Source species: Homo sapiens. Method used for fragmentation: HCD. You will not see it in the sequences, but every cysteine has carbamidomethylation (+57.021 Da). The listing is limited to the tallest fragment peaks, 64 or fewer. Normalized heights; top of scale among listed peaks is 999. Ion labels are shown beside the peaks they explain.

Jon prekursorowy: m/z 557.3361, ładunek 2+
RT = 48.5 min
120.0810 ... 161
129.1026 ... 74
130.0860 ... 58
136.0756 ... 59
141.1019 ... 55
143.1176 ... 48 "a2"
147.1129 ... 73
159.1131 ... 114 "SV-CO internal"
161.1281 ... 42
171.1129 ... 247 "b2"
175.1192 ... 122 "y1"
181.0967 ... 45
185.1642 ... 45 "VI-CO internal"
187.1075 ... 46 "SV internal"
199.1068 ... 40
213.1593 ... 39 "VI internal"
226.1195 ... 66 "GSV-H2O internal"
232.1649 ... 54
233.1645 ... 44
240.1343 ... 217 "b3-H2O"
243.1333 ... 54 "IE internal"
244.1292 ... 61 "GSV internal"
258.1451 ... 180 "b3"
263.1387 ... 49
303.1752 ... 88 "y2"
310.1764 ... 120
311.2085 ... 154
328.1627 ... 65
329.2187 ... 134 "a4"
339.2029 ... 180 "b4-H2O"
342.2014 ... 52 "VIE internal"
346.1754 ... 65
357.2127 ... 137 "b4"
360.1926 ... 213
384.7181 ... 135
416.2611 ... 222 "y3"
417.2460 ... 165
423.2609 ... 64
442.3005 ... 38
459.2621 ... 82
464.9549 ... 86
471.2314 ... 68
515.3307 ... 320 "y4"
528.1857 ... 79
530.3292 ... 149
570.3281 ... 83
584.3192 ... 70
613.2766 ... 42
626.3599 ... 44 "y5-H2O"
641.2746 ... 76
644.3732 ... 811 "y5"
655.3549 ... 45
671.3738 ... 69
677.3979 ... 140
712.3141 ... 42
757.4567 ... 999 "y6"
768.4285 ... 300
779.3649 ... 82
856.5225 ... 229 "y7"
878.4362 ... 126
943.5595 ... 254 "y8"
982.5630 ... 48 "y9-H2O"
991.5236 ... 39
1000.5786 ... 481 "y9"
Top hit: IGSVIEVLQR
Confidence in the match: confident
Other possibilities: none
Calculated monoisotopic mass: 1112.6554 Da
Matched intensity: 61%
Backbone bonds with an ion: 9 of 9